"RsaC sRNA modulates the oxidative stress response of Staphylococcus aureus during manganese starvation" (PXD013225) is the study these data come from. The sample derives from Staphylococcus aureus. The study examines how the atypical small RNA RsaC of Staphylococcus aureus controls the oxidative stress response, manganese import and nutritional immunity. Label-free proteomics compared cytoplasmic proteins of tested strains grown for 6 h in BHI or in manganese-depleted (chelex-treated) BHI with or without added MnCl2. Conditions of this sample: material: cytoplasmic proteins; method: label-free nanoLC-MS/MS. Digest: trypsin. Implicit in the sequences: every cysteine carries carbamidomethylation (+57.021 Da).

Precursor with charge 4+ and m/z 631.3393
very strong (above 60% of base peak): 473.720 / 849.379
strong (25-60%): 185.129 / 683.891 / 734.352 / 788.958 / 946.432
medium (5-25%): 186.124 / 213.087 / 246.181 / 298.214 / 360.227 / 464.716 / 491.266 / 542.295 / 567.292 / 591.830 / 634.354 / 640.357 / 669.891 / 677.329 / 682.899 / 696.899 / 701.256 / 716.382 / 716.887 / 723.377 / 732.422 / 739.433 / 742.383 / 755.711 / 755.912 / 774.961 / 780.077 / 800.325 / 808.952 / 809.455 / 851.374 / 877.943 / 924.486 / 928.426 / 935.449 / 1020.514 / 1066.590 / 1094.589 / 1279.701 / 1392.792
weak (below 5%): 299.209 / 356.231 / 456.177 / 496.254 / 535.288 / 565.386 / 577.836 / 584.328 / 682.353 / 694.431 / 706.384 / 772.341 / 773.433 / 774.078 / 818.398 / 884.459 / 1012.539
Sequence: ALIGKGLDDEVRVPLPN(deam)GGEMNVK, probability 99%
PTMs: deamidation on N17
Formula: C109H184N30O36S
Monoisotopic mass: 2521.3210 Da
Explained intensity: 68%
Bond coverage: 17 of 23
From protein: Transcription elongation factor GreA (greA, P64283)
Location: 130-153
Taxon: Staphylococcus aureus
Neutral mass: 2521.328 Da
Annotation: 185.13 b2 | 186.12 int GK | 213.09 int PN(deam) | 246.18 y2 | 298.21 b3 | 299.21 int IGK | 356.23 int IGKG | 360.23 y3 | 456.18 int PN(deam)GGE | 464.72 y9-18(2+) | 473.72 y9(2+) | 491.27 y4 | 634.35 b12(2+) | 677.33 y6 | 683.89 b13(2+) | 723.38 y20(3+) | 732.42 b14(2+) | 734.35 y7 | 742.38 y21(3+) | 755.91 y14(2+) | 780.08 y22(3+) | 788.96 b15(2+) | 849.38 y8 | 877.94 y16(2+) | 928.43 y9-18 | 935.45 y17(2+) | 946.43 y9 | 1012.54 b10 | 1020.51 y19(2+) | 1094.59 b11-17